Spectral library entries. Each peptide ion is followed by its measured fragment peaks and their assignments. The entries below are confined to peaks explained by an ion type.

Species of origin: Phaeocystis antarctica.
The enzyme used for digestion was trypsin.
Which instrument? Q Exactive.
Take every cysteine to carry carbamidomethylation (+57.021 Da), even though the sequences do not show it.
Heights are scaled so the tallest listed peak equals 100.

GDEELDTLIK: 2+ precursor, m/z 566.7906
84.045 35 immonium E-H2O
84.081 28 immonium K-NH3
86.097 82 immonium L/I
88.040 11 immonium D
102.055 88 immonium E
129.102 26 y1-H2O
130.086 39 y1-NH3
145.060 48 a2
147.113 67 y1
155.045 5 b2-H2O
173.056 100 b2
187.144 3 internal TL-CO
199.071 5 internal DT-H2O
215.139 16 internal TL
217.082 24 internal DT
229.119 8 internal LD
231.097 4 internal EE-CO
241.082 27 internal EE-H2O
242.186 4 y2-H2O
245.076 16 internal DE
259.092 26 internal EE
260.197 51 y2
284.087 14 b3-H2O
302.097 18 b3
312.155 30 internal LDT-H2O
330.166 36 internal LDT
373.280 13 y3
413.130 5 b4-H2O
431.140 5 b4
443.248 16 internal LDTL
459.209 3 internal ELDT
474.328 32 y4
571.340 4 y5-H2O
589.353 43 y5
702.440 56 y6
813.467 6 y7-H2O
831.481 24 y7
960.523 6 y8
Assignment confidence: 99%

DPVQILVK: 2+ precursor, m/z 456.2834
70.066 64 immonium P
72.082 100 immonium V
84.045 9 immonium Q-NH3
84.081 28 immonium K-NH3
86.097 69 immonium L/I
88.040 13 a1
101.071 6 immonium Q
129.102 33 y1-H2O
130.087 29 y1-NH3
147.113 40 y1
169.134 16 internal PV-CO
185.092 34 a2
185.165 3 internal LV-CO
195.075 2 b2-H2O
197.129 6 internal PV
213.087 23 b2
213.160 2 internal LV
214.155 5 internal QI-CO
227.177 2 internal IL
228.134 9 internal VQ
228.171 2 y2-H2O
242.150 9 internal QI
246.182 17 y2
294.145 3 b3-H2O
312.155 7 b3
325.187 5 internal PVQ
341.218 7 internal VQI
355.232 6 internal QIL
359.266 9 y3
398.768 8 y7^2
422.207 2 b4-H2O
438.270 5 internal PVQI
440.211 6 b4
454.300 5 internal VQIL
472.349 8 y4
553.299 5 b5
583.383 11 y5-NH3
600.405 11 y5
699.478 15 y6
Assignment confidence: 99%

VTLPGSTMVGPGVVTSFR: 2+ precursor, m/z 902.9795
173.128 10 a2
175.119 55 y1
183.113 39 b2-H2O
201.124 29 b2
296.197 24 b3-H2O
300.193 9 internal VVT
409.220 12 y3
510.267 39 y4
609.334 43 y5
737.373 11 y15-H2O^2
746.380 80 y15^2
862.479 71 y8
919.495 42 y9
1178.619 47 b13-H2O
1394.704 23 y14
1491.743 100 y15
Assignment confidence: 90%